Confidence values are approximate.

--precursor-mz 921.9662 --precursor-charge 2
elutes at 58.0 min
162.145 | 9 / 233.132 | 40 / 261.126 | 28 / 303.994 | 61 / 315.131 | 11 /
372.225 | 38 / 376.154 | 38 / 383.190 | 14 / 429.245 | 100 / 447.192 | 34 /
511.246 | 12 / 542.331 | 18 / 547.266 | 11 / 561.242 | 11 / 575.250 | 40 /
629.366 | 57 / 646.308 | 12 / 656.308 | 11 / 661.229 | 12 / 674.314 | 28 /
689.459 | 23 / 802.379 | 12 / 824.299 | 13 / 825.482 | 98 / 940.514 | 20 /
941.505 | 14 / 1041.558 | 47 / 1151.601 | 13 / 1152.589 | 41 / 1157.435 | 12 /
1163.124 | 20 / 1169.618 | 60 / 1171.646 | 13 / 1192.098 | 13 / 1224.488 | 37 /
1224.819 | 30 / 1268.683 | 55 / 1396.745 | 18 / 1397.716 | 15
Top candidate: M[Oxidation]LDAQVQTDPVSIGPAGK [99%]
Modifications: oxidation on M1; Formula: C78H131N21O28S; Calculated monoisotopic mass: 1841.9193 Da; Precursor error: -0.8 ppm; Matched intensity: 72%; Backbone bonds with an ion: 12 of 17; Species: Bos taurus; Measured neutral mass: 1841.918 Da; Stretches of unproven order: M1-L2, P10-V11, P15-K18
Peak annotations:
162.145 | 9 <none> / 233.132 | 40 <a2> / 261.126 | 28 <b2> / 303.994 | 61 <none> / 315.131 | 11 <internal DAQ> /
372.225 | 38 <y4> / 376.154 | 38 <b3> / 383.190 | 14 <b4-CH4SO> / 429.245 | 100 <y5> / 447.192 | 34 <b4> /
511.246 | 12 <none> / 542.331 | 18 <y6> / 547.266 | 11 <none> / 561.242 | 11 <none> / 575.250 | 40 <b5> /
629.366 | 57 <y7> / 646.308 | 12 <none> / 656.308 | 11 <b6-H2O> / 661.229 | 12 <none> / 674.314 | 28 <b6> /
689.459 | 23 <none> / 802.379 | 12 <b7> / 824.299 | 13 <none> / 825.482 | 98 <y9> / 940.514 | 20 <y10> /
941.505 | 14 <none> / 1041.558 | 47 <y11> / 1151.601 | 13 <y12-H2O> / 1152.589 | 41 <y12-NH3> / 1157.435 | 12 <none> /
1163.124 | 20 <none> / 1169.618 | 60 <y12> / 1171.646 | 13 <none> / 1192.098 | 13 <none> / 1224.488 | 37 <none> /
1224.819 | 30 <none> / 1268.683 | 55 <y13> / 1396.745 | 18 <y14> / 1397.716 | 15 <none>

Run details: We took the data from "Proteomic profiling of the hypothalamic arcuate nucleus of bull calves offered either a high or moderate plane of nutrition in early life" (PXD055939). The sample material stems from Bos taurus. The sample: material: hypothalamic arcuate nucleus. Enzymatic digestion was performed using trypsin. Which instrument and fragmentation? Q Exactive HF and HCD.